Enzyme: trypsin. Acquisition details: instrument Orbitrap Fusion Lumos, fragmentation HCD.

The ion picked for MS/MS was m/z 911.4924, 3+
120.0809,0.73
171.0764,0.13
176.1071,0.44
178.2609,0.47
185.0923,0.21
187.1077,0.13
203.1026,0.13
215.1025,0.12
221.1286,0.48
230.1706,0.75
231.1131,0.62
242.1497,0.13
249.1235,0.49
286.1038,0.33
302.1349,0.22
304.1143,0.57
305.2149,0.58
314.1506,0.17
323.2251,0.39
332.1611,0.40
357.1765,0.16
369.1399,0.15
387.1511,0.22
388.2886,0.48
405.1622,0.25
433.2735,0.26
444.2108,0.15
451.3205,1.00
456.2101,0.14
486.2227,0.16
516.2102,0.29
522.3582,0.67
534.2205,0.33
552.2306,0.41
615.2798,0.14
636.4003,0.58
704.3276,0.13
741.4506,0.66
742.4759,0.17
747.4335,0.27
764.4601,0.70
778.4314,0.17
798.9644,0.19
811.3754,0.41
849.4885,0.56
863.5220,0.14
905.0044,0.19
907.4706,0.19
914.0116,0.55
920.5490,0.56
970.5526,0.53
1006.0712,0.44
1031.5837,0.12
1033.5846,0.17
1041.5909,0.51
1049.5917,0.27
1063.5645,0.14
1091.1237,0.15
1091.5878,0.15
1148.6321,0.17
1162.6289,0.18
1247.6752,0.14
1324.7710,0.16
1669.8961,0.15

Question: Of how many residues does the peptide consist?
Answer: It has 20 residues.

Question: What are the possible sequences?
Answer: FTTSDVAAIETDK(tmtpro)EGVQNAK(tmtpro), 99%

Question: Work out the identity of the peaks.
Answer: 120.0809 imm(F), 185.0923 int(TT-18), 187.1077 int(DV-28), 203.1026 int(TT), 215.1025 int(DV), 221.1286 a_2, 231.1131 b_2-18, 242.1497 int(VAA), 249.1235 b_2, 286.1038 int(TSD-18), 302.1349 int(SDV), 304.1143 int(TSD), 305.2149 tag ion, 332.1611 b_3-18, 357.1765 int(DVAA), 405.1622 int(TTSD), 451.3205 y_1, 522.3582 y_2, 534.2205 b_5-18, 552.2306 b_5, 636.4003 y_3, 704.3276 b_7-18, 741.4506 y_8^2+, 747.4335 y_4-17, 764.4601 y_4, 778.4314 int(ETDK(tmtpro)), 798.9644 y_9^2+, 849.4885 y_10^2+, 863.5220 y_5, 905.0044 y_11-18^2+, 914.0116 y_11^2+, 920.5490 y_6, 970.5526 y_12^2+, 1006.0712 y_13^2+, 1031.5837 y_7-18, 1041.5909 y_14^2+, 1049.5917 y_7, 1091.1237 y_15^2+, 1148.6321 y_16^2+

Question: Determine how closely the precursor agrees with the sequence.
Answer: The calculated m/z equals 911.4915; accordingly, the error equals +1.0 ppm.

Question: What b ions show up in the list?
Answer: b2 and b5.

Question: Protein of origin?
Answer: Hexokinase-1 (Hk1, P17710), residues 390 to 409.

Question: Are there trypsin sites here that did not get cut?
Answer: The enzyme failed to cut after K13, giving a count of 1.